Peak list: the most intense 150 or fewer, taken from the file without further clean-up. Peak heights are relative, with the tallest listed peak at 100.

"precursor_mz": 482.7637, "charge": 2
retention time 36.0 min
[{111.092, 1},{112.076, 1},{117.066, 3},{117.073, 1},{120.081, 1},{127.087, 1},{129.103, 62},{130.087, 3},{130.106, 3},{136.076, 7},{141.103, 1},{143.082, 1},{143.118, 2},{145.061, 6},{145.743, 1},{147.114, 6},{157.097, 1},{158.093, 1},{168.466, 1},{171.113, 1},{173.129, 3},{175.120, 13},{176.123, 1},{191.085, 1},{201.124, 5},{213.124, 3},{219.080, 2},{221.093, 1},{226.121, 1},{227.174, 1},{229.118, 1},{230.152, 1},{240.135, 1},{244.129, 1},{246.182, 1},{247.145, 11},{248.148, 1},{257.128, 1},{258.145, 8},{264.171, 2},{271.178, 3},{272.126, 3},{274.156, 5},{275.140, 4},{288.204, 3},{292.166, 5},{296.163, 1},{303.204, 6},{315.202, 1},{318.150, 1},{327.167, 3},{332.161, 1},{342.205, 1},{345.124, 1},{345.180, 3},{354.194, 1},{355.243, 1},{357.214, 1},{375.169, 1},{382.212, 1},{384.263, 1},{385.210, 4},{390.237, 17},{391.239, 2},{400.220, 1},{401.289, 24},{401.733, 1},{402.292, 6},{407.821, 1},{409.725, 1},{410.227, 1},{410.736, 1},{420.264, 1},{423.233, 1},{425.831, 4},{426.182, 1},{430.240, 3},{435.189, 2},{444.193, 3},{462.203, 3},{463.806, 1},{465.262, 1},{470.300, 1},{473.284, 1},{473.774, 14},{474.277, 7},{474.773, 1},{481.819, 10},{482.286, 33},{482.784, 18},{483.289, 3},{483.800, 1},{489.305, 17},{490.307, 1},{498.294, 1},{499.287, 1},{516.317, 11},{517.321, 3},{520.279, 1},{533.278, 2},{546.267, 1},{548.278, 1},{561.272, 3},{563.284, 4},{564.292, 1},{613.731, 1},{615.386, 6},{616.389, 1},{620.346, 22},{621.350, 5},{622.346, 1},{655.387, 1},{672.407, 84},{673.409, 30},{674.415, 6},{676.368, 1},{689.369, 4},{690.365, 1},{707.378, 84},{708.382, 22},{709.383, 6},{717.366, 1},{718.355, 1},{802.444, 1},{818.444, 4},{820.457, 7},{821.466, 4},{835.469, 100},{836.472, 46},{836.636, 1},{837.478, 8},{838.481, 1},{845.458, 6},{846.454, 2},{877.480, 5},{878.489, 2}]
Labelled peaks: 147.114 [y1+ +K], 246.182 [y2+ +V], 303.204 [y3+ +G], 390.237 [y4+ +S], 489.305 [y5+ +V], 620.346 [y6+ +M], 707.378 [y7+ +S], 354.194 [y7++], 820.457 [y8+ +L], 410.736 [y8++], 877.480 [y9+ +G], 145.061 [b2+ +SG], 258.145 [b3+ +L], 345.180 [b4+ +S], 129.103 [y1-H2O+], 130.087 [y1-NH3+], 689.369 [y7-H2O+], 401.733 [y8-H2O++], 430.240 [y9-H2O++], 240.135 [b3-H2O+], 327.167 [b4-H2O+], 117.066 [a2+], 230.152 [a3+], 226.121 [VSG-H2O internal], 244.129 [VSG internal], 318.150 [SMV internal], 375.169 [MVSG internal], 130.106 [y1-H2O+ M+1], 391.239 [y4+ M+1], 490.307 [y5+ M+1], 621.350 [y6+ M+1], 708.382 [y7+ M+1], 709.383 [y7+ M+2], 821.466 [y8+ M+1], 878.489 [y9+ M+1]
Top hit: SGLSMVSGVK, 99%
Formula: C40H73N11O14S; Calculated mass: 963.5059 Da; Protein match: Spastin (SPAST, Q9UBP0); Position in protein: 270-279; Protein's organism: Homo sapiens; Order not fixed by the main ion series: none

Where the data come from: The sample is from Homo sapiens. Precursors were fragmented using HCD.